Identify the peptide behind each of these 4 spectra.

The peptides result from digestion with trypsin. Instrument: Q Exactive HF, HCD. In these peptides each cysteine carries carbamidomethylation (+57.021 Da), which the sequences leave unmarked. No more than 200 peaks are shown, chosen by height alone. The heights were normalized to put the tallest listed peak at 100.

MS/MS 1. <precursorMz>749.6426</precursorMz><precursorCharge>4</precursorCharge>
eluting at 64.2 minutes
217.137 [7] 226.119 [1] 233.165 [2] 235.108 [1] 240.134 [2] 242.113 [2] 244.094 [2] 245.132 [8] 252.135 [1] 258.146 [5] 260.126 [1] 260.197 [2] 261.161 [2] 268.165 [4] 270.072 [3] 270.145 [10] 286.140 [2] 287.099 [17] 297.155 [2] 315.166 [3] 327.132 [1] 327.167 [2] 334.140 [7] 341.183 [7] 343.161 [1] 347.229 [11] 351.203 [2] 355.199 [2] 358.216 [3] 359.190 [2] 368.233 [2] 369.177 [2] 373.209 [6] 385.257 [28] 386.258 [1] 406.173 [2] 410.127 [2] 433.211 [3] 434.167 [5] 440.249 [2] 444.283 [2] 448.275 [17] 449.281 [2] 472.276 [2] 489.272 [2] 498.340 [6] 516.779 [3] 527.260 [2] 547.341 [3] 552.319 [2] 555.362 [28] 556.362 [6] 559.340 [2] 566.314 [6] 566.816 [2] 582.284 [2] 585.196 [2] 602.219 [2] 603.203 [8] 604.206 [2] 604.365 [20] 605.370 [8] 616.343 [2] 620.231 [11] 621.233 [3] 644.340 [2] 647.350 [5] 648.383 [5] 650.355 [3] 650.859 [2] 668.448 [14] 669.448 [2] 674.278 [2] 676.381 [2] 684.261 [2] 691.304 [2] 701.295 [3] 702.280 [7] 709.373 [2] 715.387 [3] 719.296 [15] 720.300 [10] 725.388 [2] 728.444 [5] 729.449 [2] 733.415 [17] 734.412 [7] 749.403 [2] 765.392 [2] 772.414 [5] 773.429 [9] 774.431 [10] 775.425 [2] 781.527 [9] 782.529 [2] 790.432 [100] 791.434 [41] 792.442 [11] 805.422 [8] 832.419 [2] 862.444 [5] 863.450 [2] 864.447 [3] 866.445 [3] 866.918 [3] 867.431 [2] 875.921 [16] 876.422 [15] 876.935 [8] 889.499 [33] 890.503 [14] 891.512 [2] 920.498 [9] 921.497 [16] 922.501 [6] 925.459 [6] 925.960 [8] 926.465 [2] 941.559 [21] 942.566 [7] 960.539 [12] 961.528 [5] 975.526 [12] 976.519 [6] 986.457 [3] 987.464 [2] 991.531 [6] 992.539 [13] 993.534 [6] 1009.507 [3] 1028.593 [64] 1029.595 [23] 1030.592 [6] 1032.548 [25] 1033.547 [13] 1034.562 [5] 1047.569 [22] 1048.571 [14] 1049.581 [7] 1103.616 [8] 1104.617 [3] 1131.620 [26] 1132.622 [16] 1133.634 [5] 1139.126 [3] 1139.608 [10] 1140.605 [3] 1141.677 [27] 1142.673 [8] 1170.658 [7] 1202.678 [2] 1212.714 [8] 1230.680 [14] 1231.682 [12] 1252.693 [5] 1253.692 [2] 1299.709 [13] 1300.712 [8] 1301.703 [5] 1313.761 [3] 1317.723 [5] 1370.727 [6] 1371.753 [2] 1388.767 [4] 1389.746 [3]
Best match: NGDFGEVPGITLGHEGVGVVTAVGEGVTSLK
Conf.: high
Competing matches: nothing close
PTMs: none; Formula: C131H211N35O45; Calculated mass: 2994.5298 Da; Stretches of unproven order: N1-D3, G5-E6, P8-I10, T11-T21, L30-K31
Matched peaks:
240.134	internal-GVT-H2O
244.094	internal-GEG
258.146	internal-GVT
260.197	y2
268.165	internal-PGI
270.072	b3-NH3
286.140	internal-GEV
287.099	b3
334.140	internal-FGE
343.161	internal-EGVG
347.229	y3
406.173	a4
433.211	internal-FGEV
434.167	b4
448.275	y4
449.281	y4+i
547.341	y5
602.219	b6-H2O
603.203	b6-NH3
604.206	b6-NH3+i
604.365	y6
605.370	y6+i
620.231	b6
621.233	b6+i
650.355	y14-NH3(2+)
650.859	y14-NH3(2+)+i
691.304	a7
701.295	b7-H2O
702.280	b7-NH3
719.296	b7
720.300	b7+i
733.415	y7
734.412	y7+i
772.414	y8-H2O
790.432	y8
791.434	y8+i
792.442	y8+2i
889.499	y9
890.503	y9+i
891.512	y9+2i
960.539	y10
986.457	b10
987.464	b10+i
1009.507	b21-H2O(2+)
1139.126	y24(2+)
1299.709	y14-NH3
1300.712	y14-NH3+i

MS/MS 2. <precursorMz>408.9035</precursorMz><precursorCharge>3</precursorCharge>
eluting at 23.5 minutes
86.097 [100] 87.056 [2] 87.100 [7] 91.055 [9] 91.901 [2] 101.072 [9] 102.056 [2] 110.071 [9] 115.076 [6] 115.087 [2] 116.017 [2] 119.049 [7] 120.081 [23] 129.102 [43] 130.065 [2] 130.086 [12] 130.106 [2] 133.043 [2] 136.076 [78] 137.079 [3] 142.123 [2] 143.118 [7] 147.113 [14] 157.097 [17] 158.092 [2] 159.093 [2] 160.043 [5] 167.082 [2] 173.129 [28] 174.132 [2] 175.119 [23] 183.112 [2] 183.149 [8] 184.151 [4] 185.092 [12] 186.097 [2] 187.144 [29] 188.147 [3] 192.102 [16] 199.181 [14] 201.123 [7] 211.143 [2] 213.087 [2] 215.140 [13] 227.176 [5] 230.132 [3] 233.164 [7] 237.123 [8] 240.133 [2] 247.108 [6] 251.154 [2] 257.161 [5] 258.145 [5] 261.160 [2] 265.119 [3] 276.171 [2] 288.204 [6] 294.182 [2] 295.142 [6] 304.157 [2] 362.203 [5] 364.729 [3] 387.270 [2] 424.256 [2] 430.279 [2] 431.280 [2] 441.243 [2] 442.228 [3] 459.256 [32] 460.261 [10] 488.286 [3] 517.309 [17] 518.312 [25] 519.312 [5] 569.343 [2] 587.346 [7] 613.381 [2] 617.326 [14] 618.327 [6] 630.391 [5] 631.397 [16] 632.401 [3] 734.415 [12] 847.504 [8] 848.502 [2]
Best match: YTIIFKPSQK
Conf.: very high
Competing matches: nothing close
PTMs: none; Formula: C59H93N13O15; Calculated mass: 1223.6914 Da; Stretches of unproven order: Y1-T2, S8-Q9
Matched peaks:
86.097	imm. L/I
87.100	imm. L/I+i
101.072	imm. Q
120.081	imm. F
129.102	y1-H2O
130.086	y1-NH3
130.106	y1-H2O+i
136.076	imm. Y
137.079	imm. Y+i
147.113	y1
157.097	internal-PS-CO
167.082	internal-PS-H2O
185.092	internal-PS
186.097	internal-PS+i
187.144	internal-TI-CO
188.147	internal-TI-CO+i
199.181	internal-II-CO
215.140	internal-TI
227.176	internal-II
230.132	y4(2+)
233.164	internal-IF-CO
237.123	a2
247.108	b2-H2O
257.161	y2-H2O
258.145	y2-NH3
261.160	internal-IF
265.119	b2
276.171	internal-FK
294.182	y5(2+)
362.203	y3
424.256	y7(2+)
441.243	y4-H2O
442.228	y4-NH3
459.256	y4
460.261	y4+i
569.343	y5-H2O
587.346	y5
734.415	y6
847.504	y7
848.502	y7+i

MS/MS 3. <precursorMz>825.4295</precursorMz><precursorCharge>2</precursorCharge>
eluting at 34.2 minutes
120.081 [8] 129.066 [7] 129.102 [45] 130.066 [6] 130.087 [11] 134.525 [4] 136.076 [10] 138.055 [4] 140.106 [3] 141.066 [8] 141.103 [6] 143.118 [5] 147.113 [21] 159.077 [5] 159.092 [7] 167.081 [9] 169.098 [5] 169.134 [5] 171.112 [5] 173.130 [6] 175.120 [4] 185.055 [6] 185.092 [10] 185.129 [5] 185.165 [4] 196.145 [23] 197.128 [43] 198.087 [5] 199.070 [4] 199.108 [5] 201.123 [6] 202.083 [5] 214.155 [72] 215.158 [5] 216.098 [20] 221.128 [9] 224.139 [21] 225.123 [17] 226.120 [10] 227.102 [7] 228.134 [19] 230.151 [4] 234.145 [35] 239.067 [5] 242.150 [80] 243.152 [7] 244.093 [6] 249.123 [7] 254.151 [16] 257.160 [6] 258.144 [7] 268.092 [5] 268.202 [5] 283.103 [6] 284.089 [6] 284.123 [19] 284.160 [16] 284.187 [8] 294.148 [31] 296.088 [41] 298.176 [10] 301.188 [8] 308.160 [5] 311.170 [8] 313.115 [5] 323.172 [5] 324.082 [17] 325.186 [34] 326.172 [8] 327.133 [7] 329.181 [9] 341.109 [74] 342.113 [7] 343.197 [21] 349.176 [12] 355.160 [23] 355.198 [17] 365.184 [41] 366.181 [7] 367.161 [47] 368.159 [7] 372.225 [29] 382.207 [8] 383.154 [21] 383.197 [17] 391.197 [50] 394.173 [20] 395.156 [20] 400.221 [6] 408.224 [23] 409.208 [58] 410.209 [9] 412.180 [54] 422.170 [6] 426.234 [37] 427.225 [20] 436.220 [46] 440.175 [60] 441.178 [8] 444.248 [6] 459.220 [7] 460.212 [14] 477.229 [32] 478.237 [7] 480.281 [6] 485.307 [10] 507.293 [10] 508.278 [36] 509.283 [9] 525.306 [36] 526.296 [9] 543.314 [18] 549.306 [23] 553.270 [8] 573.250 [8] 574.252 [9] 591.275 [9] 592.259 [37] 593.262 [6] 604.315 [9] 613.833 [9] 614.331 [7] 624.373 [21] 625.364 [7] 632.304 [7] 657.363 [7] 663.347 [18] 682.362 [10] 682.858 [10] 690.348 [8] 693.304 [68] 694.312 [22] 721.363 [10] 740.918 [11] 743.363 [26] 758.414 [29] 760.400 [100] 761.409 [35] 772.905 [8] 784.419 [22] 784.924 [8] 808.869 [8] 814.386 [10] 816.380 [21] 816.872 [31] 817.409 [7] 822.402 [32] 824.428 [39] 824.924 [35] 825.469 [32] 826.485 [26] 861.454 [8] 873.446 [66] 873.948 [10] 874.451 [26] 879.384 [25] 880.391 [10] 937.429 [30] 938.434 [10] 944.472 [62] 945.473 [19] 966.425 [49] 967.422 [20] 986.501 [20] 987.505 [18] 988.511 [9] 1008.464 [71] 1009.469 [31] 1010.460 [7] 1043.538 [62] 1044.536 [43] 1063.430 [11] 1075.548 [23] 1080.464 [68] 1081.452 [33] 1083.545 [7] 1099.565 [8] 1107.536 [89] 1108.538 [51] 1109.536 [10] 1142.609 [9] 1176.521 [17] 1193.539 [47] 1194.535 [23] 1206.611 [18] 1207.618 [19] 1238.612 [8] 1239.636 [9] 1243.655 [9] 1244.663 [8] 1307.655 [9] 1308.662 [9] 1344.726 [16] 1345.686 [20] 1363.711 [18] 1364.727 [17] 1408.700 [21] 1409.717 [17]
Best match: QLTTVVADTGDIAAM(+15.99)K
Conf.: very high
Competing matches: nothing close
PTMs: oxidation on M15; Formula: C69H120N18O26S; Calculated mass: 1648.8342 Da; Stretches of unproven order: Q1-L2, G10-D11
Matched peaks:
129.102	y1-H2O
130.087	y1-NH3
147.113	y1
214.155	a2
215.158	a2+i
224.139	b2-H2O
225.123	b2-NH3
230.151	y2-CH4SO
242.150	b2
243.152	b2+i
294.148	y2
301.188	y3-CH4SO
325.186	b3-H2O
326.172	b3-NH3
343.197	b3
365.184	y3
372.225	y4-CH4SO
426.234	b4-H2O
436.220	y4
444.248	b4
460.212	y9-H2O(2+)
485.307	y5-CH4SO
525.306	b5-H2O
543.314	b5
549.306	y5
624.373	b6-H2O
721.363	y7
822.402	y8
937.429	y9
938.434	y9+i
944.472	y10-CH4SO
945.473	y10-CH4SO+i
1008.464	y10
1009.469	y10+i
1043.538	y11-CH4SO
1044.536	y11-CH4SO+i
1107.536	y11
1108.538	y11+i
1109.536	y11+2i
1142.609	y12-CH4SO
1206.611	y12
1207.618	y12+i
1243.655	y13-CH4SO
1244.663	y13-CH4SO+i
1307.655	y13
1308.662	y13+i
1408.700	y14

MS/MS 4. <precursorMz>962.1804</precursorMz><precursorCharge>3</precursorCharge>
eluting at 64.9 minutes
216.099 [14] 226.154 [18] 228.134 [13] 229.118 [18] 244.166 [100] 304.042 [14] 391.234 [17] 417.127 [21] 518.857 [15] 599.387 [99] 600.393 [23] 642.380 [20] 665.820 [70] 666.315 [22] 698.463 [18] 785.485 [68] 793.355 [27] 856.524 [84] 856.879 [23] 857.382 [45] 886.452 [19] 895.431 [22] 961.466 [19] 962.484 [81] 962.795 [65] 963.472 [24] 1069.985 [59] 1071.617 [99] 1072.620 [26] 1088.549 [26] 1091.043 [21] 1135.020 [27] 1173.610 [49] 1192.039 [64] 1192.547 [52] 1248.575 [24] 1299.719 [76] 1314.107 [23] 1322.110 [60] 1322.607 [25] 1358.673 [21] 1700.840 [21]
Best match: KLDSVVEDCVNAVGVDLNTASVPLLTR
Conf.: high
Competing matches: nothing close
PTMs: only the fixed ones; Formula: C123H210N34O43S; Calculated mass: 2883.5012 Da; Stretches of unproven order: K1-V6, E7-D8, C9-A12, V13-V15, N18-T19, P23-R27
Matched peaks:
216.099	internal-NT
228.134	internal-LN
229.118	internal-LD
599.387	y5
600.393	y5+i
642.380	b6
665.820	b12(2+)
666.315	b12(2+)+i
698.463	y6
785.485	y7
856.524	y8
886.452	b8
1071.617	y10
1072.620	y10+i
1299.719	y12
1700.840	b16